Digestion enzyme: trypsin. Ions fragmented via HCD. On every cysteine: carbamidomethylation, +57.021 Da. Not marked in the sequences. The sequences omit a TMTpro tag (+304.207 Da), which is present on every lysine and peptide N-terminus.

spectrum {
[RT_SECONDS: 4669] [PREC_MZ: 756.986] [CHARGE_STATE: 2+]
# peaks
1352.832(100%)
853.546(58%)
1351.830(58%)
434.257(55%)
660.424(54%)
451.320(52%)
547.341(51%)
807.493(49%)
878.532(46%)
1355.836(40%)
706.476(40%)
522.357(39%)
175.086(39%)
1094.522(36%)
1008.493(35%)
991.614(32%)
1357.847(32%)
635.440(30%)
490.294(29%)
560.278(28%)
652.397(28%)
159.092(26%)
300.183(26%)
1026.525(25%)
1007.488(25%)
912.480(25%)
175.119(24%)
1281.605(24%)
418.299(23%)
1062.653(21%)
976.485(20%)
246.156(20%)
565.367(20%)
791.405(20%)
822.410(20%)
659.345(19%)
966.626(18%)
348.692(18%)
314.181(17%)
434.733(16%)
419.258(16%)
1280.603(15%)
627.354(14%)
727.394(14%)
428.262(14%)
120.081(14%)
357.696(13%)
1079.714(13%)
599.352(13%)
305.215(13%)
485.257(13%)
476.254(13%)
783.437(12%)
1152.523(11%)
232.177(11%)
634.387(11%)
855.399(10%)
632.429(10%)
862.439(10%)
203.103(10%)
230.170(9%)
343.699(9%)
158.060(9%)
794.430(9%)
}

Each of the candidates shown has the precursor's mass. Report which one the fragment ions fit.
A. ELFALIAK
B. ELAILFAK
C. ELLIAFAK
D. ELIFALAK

Which one? D, ELIFALAK. Number of matched b and y ions: 10 for A, 8 for B, 10 for C and 14 for D.

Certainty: 99%
Annotation: 120.081 is imm F; 305.215 is whole tag; 434.257 is b1; 451.320 is y1; 522.357 is y2; 547.341 is b2; 632.429 is a3; 635.440 is y3; 660.424 is b3; 706.476 is y4; 807.493 is b4; 853.546 is y5; 878.532 is b5; 966.626 is y6; 991.614 is b6; 1062.653 is b7; 1079.714 is y7